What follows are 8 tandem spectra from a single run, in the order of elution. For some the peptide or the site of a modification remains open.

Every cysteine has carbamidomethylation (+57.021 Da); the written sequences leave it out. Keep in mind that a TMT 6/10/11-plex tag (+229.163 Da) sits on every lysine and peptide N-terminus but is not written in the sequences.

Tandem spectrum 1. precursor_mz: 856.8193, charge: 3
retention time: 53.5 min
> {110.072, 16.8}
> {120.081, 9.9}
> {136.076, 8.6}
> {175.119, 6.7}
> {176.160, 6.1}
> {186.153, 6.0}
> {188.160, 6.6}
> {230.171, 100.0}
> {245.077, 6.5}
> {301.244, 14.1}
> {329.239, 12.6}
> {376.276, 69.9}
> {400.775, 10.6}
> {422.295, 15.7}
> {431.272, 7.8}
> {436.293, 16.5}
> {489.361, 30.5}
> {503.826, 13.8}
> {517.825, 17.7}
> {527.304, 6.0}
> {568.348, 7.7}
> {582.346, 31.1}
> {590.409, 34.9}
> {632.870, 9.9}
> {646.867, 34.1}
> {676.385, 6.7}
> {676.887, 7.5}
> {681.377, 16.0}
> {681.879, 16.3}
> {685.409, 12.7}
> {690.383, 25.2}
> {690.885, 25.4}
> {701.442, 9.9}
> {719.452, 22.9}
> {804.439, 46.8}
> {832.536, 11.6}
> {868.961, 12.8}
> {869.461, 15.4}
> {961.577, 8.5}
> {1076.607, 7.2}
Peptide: VKNAYEESLDQ[Deamidated]LETLK
Assignment confidence: firm
Explained intensity: 81% | Residues whose order the peaks leave open: K2-N3
Fragment annotation:
> {110.072, 16.8} ?
> {120.081, 9.9} ?
> {136.076, 8.6} immonium Y
> {175.119, 6.7} ?
> {176.160, 6.1} ?
> {186.153, 6.0} ?
> {188.160, 6.6} ?
> {230.171, 100.0} intact tag
> {245.077, 6.5} DQ[Deamidated] internal
> {301.244, 14.1} a1
> {329.239, 12.6} b1
> {376.276, 69.9} y1
> {400.775, 10.6} b3++
> {422.295, 15.7} ?
> {431.272, 7.8} ?
> {436.293, 16.5} b4++
> {489.361, 30.5} y2
> {503.826, 13.8} ?
> {517.825, 17.7} b5++
> {527.304, 6.0} ?
> {568.348, 7.7} ?
> {582.346, 31.1} b6++
> {590.409, 34.9} y3
> {632.870, 9.9} ?
> {646.867, 34.1} b7++
> {676.385, 6.7} ?
> {676.887, 7.5} ?
> {681.377, 16.0} b8-H2O++
> {681.879, 16.3} b8-H2O++ M+1
> {685.409, 12.7} ?
> {690.383, 25.2} b8++
> {690.885, 25.4} b8++ M+1
> {701.442, 9.9} y4-H2O
> {719.452, 22.9} y4
> {804.439, 46.8} b10++
> {832.536, 11.6} y5
> {868.961, 12.8} b11++
> {869.461, 15.4} b11++ M+1
> {961.577, 8.5} y6
> {1076.607, 7.2} y7

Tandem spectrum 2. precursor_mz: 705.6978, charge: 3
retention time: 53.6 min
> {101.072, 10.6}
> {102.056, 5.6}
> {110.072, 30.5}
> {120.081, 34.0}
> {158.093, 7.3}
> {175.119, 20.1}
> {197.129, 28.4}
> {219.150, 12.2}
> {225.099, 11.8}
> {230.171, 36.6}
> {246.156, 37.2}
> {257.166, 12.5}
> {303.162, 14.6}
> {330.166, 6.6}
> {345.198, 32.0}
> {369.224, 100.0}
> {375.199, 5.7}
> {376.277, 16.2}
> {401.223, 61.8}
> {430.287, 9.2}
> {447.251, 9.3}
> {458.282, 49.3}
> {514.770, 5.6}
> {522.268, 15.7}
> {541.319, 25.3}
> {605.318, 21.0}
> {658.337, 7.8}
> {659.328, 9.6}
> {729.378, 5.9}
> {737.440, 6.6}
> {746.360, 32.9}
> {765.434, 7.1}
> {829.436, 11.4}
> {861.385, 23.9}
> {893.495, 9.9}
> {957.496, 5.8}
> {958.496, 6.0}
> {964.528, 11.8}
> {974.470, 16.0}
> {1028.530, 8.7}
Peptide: DLM[Oxidation]E[Dehydrated]LQALIDSHFEAR
Assignment confidence: good
Explained intensity: 64% | Residues whose order the peaks leave open: E4-L5
Fragment annotation:
> {101.072, 10.6} immonium Q
> {102.056, 5.6} immonium E
> {110.072, 30.5} immonium H
> {120.081, 34.0} immonium F
> {158.093, 7.3} y1-NH3
> {175.119, 20.1} y1
> {197.129, 28.4} ?
> {219.150, 12.2} ?
> {225.099, 11.8} SH internal
> {230.171, 36.6} intact tag
> {246.156, 37.2} y2
> {257.166, 12.5} ?
> {303.162, 14.6} ?
> {330.166, 6.6} y5++
> {345.198, 32.0} b1
> {369.224, 100.0} ?
> {375.199, 5.7} y3
> {376.277, 16.2} ?
> {401.223, 61.8} ?
> {430.287, 9.2} a2
> {447.251, 9.3} ?
> {458.282, 49.3} b2
> {514.770, 5.6} ?
> {522.268, 15.7} y4
> {541.319, 25.3} b3-CH4SO
> {605.318, 21.0} b3
> {658.337, 7.8} ?
> {659.328, 9.6} y5
> {729.378, 5.9} ?
> {737.440, 6.6} ?
> {746.360, 32.9} y6
> {765.434, 7.1} b5-CH4SO
> {829.436, 11.4} b5
> {861.385, 23.9} y7
> {893.495, 9.9} b6-CH4SO
> {957.496, 5.8} b6
> {958.496, 6.0} b6 M+1
> {964.528, 11.8} b7-CH4SO
> {974.470, 16.0} y8
> {1028.530, 8.7} b7

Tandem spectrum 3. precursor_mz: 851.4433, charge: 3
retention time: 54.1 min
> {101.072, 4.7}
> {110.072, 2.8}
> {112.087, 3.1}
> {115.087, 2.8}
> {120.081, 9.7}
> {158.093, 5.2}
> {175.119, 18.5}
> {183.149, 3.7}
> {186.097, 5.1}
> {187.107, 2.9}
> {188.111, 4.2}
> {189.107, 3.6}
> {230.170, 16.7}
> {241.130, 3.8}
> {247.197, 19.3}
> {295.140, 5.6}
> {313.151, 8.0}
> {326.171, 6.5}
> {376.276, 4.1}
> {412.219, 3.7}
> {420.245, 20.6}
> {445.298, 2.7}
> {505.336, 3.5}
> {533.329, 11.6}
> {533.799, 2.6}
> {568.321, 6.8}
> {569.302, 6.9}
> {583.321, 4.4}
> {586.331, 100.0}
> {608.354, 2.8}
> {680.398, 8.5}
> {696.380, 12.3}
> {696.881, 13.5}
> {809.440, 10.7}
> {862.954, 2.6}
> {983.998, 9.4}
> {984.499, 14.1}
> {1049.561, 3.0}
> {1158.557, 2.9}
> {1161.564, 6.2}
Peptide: W[Trp->Kynurenin]LFETRPLDAFNQDPSQVR
Assignment confidence: tentative
Fragment annotation:
> {101.072, 4.7} immonium Q
> {110.072, 2.8} ?
> {112.087, 3.1} immonium R-NH3
> {115.087, 2.8} ?
> {120.081, 9.7} immonium F
> {158.093, 5.2} y1-NH3
> {175.119, 18.5} y1
> {183.149, 3.7} ?
> {186.097, 5.1} ?
> {187.107, 2.9} ?
> {188.111, 4.2} ?
> {189.107, 3.6} ?
> {230.170, 16.7} intact tag
> {241.130, 3.8} ?
> {247.197, 19.3} ?
> {295.140, 5.6} PSQ-H2O internal
> {313.151, 8.0} PSQ internal
> {326.171, 6.5} PLD internal
> {376.276, 4.1} ?
> {412.219, 3.7} PSQV internal
> {420.245, 20.6} b1
> {445.298, 2.7} ?
> {505.336, 3.5} a2
> {533.329, 11.6} b2
> {533.799, 2.6} b6++
> {568.321, 6.8} y5-H2O
> {569.302, 6.9} y5-NH3
> {583.321, 4.4} ?
> {586.331, 100.0} y5
> {608.354, 2.8} ?
> {680.398, 8.5} b3
> {696.380, 12.3} b9++
> {696.881, 13.5} b9++ M+1
> {809.440, 10.7} b4
> {862.954, 2.6} ?
> {983.998, 9.4} b14++
> {984.499, 14.1} b14++ M+1
> {1049.561, 3.0} b6-NH3
> {1158.557, 2.9} ?
> {1161.564, 6.2} y10

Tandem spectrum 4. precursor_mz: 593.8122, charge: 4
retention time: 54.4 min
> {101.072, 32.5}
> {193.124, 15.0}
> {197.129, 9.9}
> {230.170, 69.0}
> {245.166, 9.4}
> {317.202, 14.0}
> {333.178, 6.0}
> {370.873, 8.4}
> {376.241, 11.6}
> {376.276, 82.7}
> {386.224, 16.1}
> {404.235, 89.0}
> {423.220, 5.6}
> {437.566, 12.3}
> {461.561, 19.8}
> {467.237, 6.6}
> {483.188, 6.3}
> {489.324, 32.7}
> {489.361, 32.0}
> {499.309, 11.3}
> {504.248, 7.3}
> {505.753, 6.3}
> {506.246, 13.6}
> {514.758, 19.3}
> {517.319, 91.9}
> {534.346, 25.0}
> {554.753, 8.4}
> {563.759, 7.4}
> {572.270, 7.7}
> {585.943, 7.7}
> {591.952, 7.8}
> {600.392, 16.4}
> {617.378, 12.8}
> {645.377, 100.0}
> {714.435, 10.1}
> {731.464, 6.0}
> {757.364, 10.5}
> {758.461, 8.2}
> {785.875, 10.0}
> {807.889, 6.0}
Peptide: SSIQITGALEDQMNQLK with a calcium ion in place of two protons (+37.947 Da) (unlocalised)
Assignment confidence: good
Fragment annotation:
> {101.072, 32.5} immonium Q
> {193.124, 15.0} ?
> {197.129, 9.9} ?
> {230.170, 69.0} intact tag
> {245.166, 9.4} ?
> {317.202, 14.0} b1
> {333.178, 6.0} ?
> {370.873, 8.4} ?
> {376.241, 11.6} a2
> {376.276, 82.7} y1
> {386.224, 16.1} b2-H2O
> {404.235, 89.0} b2
> {423.220, 5.6} ?
> {437.566, 12.3} ?
> {461.561, 19.8} ?
> {467.237, 6.6} ?
> {483.188, 6.3} ?
> {489.324, 32.7} a3
> {489.361, 32.0} y2
> {499.309, 11.3} b3-H2O
> {504.248, 7.3} ?
> {505.753, 6.3} ?
> {506.246, 13.6} ?
> {514.758, 19.3} ?
> {517.319, 91.9} b3
> {534.346, 25.0} ?
> {554.753, 8.4} ?
> {563.759, 7.4} y7-NH3++
> {572.270, 7.7} y7++
> {585.943, 7.7} ?
> {591.952, 7.8} ?
> {600.392, 16.4} y3-NH3
> {617.378, 12.8} ?
> {645.377, 100.0} b4
> {714.435, 10.1} y4-NH3
> {731.464, 6.0} y4
> {757.364, 10.5} y11++
> {758.461, 8.2} b5
> {785.875, 10.0} ?
> {807.889, 6.0} y12++

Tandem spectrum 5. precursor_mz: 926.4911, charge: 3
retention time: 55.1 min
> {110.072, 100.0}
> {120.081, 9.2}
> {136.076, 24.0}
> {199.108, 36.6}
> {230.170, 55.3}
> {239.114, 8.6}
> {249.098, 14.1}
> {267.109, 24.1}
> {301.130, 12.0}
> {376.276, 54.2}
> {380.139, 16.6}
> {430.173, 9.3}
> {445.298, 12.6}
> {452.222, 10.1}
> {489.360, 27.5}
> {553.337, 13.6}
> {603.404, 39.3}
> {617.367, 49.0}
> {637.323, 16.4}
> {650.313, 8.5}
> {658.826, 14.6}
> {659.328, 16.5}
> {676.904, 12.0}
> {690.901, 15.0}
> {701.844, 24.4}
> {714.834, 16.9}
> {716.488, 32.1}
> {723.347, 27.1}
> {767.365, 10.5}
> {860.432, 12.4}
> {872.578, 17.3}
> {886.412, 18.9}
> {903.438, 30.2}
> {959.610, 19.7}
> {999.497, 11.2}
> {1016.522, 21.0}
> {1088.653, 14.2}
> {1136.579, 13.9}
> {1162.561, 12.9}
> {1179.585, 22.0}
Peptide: TREGN[Deamidated]DLYHEMIESGVINLK
Assignment confidence: good
Explained intensity: 73% | Residues whose order the peaks leave open: T1-D6, M11-I12, G15-V16
Fragment annotation:
> {110.072, 100.0} immonium H
> {120.081, 9.2} ?
> {136.076, 24.0} immonium Y
> {199.108, 36.6} ?
> {230.170, 55.3} intact tag
> {239.114, 8.6} HE-CO internal
> {249.098, 14.1} HE-H2O internal
> {267.109, 24.1} HE internal
> {301.130, 12.0} YH internal
> {376.276, 54.2} y1
> {380.139, 16.6} ?
> {430.173, 9.3} YHE internal
> {445.298, 12.6} ?
> {452.222, 10.1} b6++
> {489.360, 27.5} y2
> {553.337, 13.6} ?
> {603.404, 39.3} y3
> {617.367, 49.0} ?
> {637.323, 16.4} ?
> {650.313, 8.5} b9-NH3++
> {658.826, 14.6} b9++
> {659.328, 16.5} b9++ M+1
> {676.904, 12.0} ?
> {690.901, 15.0} ?
> {701.844, 24.4} ?
> {714.834, 16.9} b10-NH3++
> {716.488, 32.1} y4
> {723.347, 27.1} b10++
> {767.365, 10.5} ?
> {860.432, 12.4} ?
> {872.578, 17.3} y6
> {886.412, 18.9} b6-NH3
> {903.438, 30.2} b6
> {959.610, 19.7} y7
> {999.497, 11.2} b7-NH3
> {1016.522, 21.0} b7
> {1088.653, 14.2} y8
> {1136.579, 13.9} ?
> {1162.561, 12.9} b8-NH3
> {1179.585, 22.0} b8

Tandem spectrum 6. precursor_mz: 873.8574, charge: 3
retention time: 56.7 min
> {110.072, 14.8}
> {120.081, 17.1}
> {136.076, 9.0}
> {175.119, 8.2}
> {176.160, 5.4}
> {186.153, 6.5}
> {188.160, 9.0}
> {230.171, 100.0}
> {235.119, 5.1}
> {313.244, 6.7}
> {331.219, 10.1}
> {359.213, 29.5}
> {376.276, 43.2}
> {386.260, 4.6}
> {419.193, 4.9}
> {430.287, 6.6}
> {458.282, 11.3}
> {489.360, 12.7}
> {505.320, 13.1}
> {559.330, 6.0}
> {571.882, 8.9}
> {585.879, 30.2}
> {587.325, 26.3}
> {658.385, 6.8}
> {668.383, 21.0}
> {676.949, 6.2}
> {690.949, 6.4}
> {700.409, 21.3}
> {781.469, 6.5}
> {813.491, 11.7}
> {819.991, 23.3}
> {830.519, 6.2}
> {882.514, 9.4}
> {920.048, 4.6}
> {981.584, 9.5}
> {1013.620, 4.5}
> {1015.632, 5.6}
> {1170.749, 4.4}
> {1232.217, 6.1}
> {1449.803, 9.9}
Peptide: EVELLKPIE[Methyl]DVTIYEK
Assignment confidence: fair
Other candidates: EVELLKPIED[Methyl]VTIYEK, speculative
Fragment annotation (best match):
> {110.072, 14.8} ?
> {120.081, 17.1} ?
> {136.076, 9.0} immonium Y
> {175.119, 8.2} ?
> {176.160, 5.4} ?
> {186.153, 6.5} ?
> {188.160, 9.0} ?
> {230.171, 100.0} intact tag
> {235.119, 5.1} ?
> {313.244, 6.7} ?
> {331.219, 10.1} a1
> {359.213, 29.5} b1
> {376.276, 43.2} y1
> {386.260, 4.6} ?
> {419.193, 4.9} ?
> {430.287, 6.6} a2
> {458.282, 11.3} b2
> {489.360, 12.7} ?
> {505.320, 13.1} y2
> {559.330, 6.0} a3
> {571.882, 8.9} ?
> {585.879, 30.2} b6++
> {587.325, 26.3} b3
> {658.385, 6.8} ?
> {668.383, 21.0} y3
> {676.949, 6.2} ?
> {690.949, 6.4} b8++
> {700.409, 21.3} b4
> {781.469, 6.5} y4
> {813.491, 11.7} b5
> {819.991, 23.3} b10++
> {830.519, 6.2} ?
> {882.514, 9.4} y5
> {920.048, 4.6} b12++
> {981.584, 9.5} y6
> {1013.620, 4.5} ?
> {1015.632, 5.6} ?
> {1170.749, 4.4} b6
> {1232.217, 6.1} ?
> {1449.803, 9.9} y10

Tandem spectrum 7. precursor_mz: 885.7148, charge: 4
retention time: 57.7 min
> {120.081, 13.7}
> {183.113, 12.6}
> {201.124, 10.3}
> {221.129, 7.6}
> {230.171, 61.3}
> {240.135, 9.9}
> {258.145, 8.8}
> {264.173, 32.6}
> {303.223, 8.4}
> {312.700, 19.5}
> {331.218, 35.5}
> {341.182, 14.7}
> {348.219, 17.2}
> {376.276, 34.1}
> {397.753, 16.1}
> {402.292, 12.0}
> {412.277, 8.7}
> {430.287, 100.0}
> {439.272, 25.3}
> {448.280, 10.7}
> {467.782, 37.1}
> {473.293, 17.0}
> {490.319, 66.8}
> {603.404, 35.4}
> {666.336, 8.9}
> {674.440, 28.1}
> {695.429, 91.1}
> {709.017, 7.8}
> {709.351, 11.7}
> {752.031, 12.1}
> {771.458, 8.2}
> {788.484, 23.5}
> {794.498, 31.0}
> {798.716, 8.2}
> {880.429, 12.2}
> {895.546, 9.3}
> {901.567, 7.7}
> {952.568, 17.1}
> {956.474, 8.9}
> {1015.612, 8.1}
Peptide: TVPPAVTGVTFLSGGQSEEEASINLNAINK, carrying a calcium ion in place of two protons (+37.947 Da) at an undetermined site
Assignment confidence: tentative
Fragment annotation:
> {120.081, 13.7} immonium F
> {183.113, 12.6} VT-H2O internal
> {201.124, 10.3} VT internal
> {221.129, 7.6} ?
> {230.171, 61.3} intact tag
> {240.135, 9.9} VTG-H2O internal
> {258.145, 8.8} VTG internal
> {264.173, 32.6} ?
> {303.223, 8.4} a1
> {312.700, 19.5} ?
> {331.218, 35.5} b1
> {341.182, 14.7} ?
> {348.219, 17.2} ?
> {376.276, 34.1} y1
> {397.753, 16.1} ?
> {402.292, 12.0} a2
> {412.277, 8.7} b2-H2O
> {430.287, 100.0} b2
> {439.272, 25.3} ?
> {448.280, 10.7} ?
> {467.782, 37.1} ?
> {473.293, 17.0} y2-NH3
> {490.319, 66.8} y2
> {603.404, 35.4} y3
> {666.336, 8.9} ?
> {674.440, 28.1} y4
> {695.429, 91.1} b5
> {709.017, 7.8} ?
> {709.351, 11.7} ?
> {752.031, 12.1} ?
> {771.458, 8.2} y5-NH3
> {788.484, 23.5} y5
> {794.498, 31.0} b6
> {798.716, 8.2} ?
> {880.429, 12.2} ?
> {895.546, 9.3} b7
> {901.567, 7.7} y6
> {952.568, 17.1} b8
> {956.474, 8.9} ?
> {1015.612, 8.1} y7

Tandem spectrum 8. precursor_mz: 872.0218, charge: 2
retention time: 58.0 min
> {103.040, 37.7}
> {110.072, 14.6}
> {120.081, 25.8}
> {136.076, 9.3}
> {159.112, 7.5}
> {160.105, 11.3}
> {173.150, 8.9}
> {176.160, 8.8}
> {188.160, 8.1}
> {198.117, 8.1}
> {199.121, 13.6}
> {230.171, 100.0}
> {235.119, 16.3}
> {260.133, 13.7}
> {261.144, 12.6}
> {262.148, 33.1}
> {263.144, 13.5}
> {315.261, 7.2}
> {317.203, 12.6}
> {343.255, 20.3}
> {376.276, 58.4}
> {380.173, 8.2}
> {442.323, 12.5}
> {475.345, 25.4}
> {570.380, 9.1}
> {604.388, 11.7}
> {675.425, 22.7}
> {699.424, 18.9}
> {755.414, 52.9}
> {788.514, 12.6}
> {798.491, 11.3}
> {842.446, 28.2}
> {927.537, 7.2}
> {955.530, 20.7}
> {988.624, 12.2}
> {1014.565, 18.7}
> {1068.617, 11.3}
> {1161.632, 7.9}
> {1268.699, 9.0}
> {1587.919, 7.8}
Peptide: SLD[Dehydrated]LDSIIAEVK
Assignment confidence: tentative
Other candidates: SLDLD[Dehydrated]SIIAEVK, tentative
Fragment annotation (best match):
> {103.040, 37.7} ?
> {110.072, 14.6} ?
> {120.081, 25.8} ?
> {136.076, 9.3} ?
> {159.112, 7.5} ?
> {160.105, 11.3} ?
> {173.150, 8.9} ?
> {176.160, 8.8} ?
> {188.160, 8.1} ?
> {198.117, 8.1} ?
> {199.121, 13.6} ?
> {230.171, 100.0} intact tag
> {235.119, 16.3} ?
> {260.133, 13.7} ?
> {261.144, 12.6} ?
> {262.148, 33.1} ?
> {263.144, 13.5} ?
> {315.261, 7.2} ?
> {317.203, 12.6} b1
> {343.255, 20.3} ?
> {376.276, 58.4} y1
> {380.173, 8.2} ?
> {442.323, 12.5} ?
> {475.345, 25.4} y2
> {570.380, 9.1} ?
> {604.388, 11.7} y3
> {675.425, 22.7} y4
> {699.424, 18.9} ?
> {755.414, 52.9} b5
> {788.514, 12.6} y5
> {798.491, 11.3} ?
> {842.446, 28.2} b6
> {927.537, 7.2} a7
> {955.530, 20.7} b7
> {988.624, 12.2} y7
> {1014.565, 18.7} ?
> {1068.617, 11.3} b8
> {1161.632, 7.9} ?
> {1268.699, 9.0} b10
> {1587.919, 7.8} ?

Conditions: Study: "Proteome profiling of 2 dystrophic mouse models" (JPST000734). Sample: Mus musculus. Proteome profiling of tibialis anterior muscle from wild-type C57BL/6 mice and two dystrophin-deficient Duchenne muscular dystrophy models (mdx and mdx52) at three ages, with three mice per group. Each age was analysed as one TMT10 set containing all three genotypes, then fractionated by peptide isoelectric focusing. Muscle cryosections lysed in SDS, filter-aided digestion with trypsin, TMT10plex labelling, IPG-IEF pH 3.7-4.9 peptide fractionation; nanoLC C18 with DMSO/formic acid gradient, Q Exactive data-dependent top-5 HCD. For digestion, trypsin was used. MS2 spectra: HCD, acquired on Q Exactive.